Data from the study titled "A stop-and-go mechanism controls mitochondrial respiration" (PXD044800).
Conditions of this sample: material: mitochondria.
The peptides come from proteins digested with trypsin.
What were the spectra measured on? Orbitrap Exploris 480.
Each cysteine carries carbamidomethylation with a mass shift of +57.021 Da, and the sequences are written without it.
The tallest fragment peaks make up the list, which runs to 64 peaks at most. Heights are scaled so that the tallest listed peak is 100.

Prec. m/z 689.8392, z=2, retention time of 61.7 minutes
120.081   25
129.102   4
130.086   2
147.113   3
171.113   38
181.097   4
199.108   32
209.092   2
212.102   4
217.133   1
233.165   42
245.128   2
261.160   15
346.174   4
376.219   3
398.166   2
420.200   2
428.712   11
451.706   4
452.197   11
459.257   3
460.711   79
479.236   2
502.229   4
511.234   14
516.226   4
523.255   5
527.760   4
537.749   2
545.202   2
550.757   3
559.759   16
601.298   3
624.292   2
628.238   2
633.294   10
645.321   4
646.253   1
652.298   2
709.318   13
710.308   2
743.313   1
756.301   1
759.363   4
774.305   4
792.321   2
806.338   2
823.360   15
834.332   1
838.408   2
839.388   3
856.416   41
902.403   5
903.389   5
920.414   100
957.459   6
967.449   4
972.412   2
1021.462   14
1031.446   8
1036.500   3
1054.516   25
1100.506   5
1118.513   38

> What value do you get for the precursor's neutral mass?
Take the m/z, subtract 1.00728, multiply what remains by 2, and you get 1377.664 Da.

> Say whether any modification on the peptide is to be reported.
Yes. Present: oxidation on M9.

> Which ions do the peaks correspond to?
{"147.113": "y1 +K", "376.219": "y3 +TQ", "523.255": "y4 +M[Oxidation]", "652.298": "y5 +E", "709.318": "y6 +G", "823.360": "y7 +N", "920.414": "y8 +P", "460.711": "y8²⁺", "1021.462": "y9 +T", "511.234": "y9²⁺", "1118.513": "y10 +P", "559.759": "y10²⁺", "633.294": "y11²⁺ +F", "261.160": "b2 +IF", "459.257": "b4 +PT", "856.416": "b8", "129.102": "y1-H2O", "130.086": "y1-NH3", "645.321": "y6-CH4SO", "759.363": "y7-CH4SO", "806.338": "y7-NH3", "902.403": "y8-H2O", "903.389": "y8-NH3", "428.712": "y8-CH4SO²⁺", "451.706": "y8-H2O²⁺", "452.197": "y8-NH3²⁺", "957.459": "y9-CH4SO", "479.236": "y9-CH4SO²⁺", "502.229": "y9-H2O²⁺", "1054.516": "y10-CH4SO", "1100.506": "y10-H2O", "527.760": "y10-CH4SO²⁺", "550.757": "y10-H2O²⁺", "601.298": "y11-CH4SO²⁺", "624.292": "y11-H2O²⁺", "838.408": "b8-H2O", "839.388": "b8-NH3", "233.165": "a2", "171.113": "internal-PT-CO", "181.097": "internal-PT-H2O", "199.108": "internal-PT", "212.102": "internal-PN", "217.133": "internal-FP-CO", "245.128": "internal-FP", "346.174": "internal-FPT", "398.166": "internal-PNGE", "545.202": "internal-PNGEM[Oxidation]", "646.253": "internal-PNGEM[Oxidation]T", "120.081": "imm. F"}

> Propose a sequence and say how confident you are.
IFPTPNGEM[Oxidation]TQK
Estimated confidence: 99%

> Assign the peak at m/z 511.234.
m/z 511.234 is identified as y9²⁺, representing the last 9 residues (TPNGEMTQK), charge 2+.

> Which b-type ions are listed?
b2, b4 and b8.

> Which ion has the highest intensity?
The ion at m/z 920.414 is y8, corresponding to the last 8 residues (PNGEMTQK), charge 1+.

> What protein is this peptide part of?
Mitochondrial 2-oxodicarboxylate carrier 1 (ODC1, Q03028), residues 112 to 123.